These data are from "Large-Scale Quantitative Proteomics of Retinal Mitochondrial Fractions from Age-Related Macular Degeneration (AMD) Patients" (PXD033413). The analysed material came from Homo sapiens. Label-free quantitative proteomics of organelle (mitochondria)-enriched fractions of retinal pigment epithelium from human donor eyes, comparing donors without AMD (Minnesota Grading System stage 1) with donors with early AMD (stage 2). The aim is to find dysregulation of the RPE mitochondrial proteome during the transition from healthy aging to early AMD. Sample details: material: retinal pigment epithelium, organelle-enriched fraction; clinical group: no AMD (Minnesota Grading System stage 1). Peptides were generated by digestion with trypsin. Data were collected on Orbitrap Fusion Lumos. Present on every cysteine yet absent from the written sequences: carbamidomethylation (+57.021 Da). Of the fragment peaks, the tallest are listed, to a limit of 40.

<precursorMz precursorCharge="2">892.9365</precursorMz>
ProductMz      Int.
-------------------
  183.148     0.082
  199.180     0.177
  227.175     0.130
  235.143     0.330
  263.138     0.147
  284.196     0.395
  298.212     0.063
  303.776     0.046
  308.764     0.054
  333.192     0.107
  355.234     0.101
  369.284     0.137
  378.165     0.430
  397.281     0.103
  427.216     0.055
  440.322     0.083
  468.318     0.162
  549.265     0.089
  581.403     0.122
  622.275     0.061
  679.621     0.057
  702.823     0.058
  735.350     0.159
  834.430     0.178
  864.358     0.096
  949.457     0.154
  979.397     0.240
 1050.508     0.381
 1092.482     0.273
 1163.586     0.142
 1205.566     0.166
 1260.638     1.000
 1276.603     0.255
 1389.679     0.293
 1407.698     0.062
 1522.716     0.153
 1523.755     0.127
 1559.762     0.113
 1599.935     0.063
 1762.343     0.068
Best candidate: YVDFPITDVLQMMGR 99%
Mods: none | Theoretical neutral mass: 1783.8637 Da | Bond coverage: 8 of 14 | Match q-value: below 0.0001 | Residues whose order the peaks leave open: Y1-V2, I6-T7, Q11-R15
Annotated peaks:
mz,ion
235.143,a2
263.138,b2
378.165,b3
427.216,int(PITD)
622.275,b5
735.350,y6
834.430,y7
949.457,y8
1050.508,b9
1163.586,b10
1260.638,y11
1389.679,y12-H2O
1407.698,y12
1522.716,y13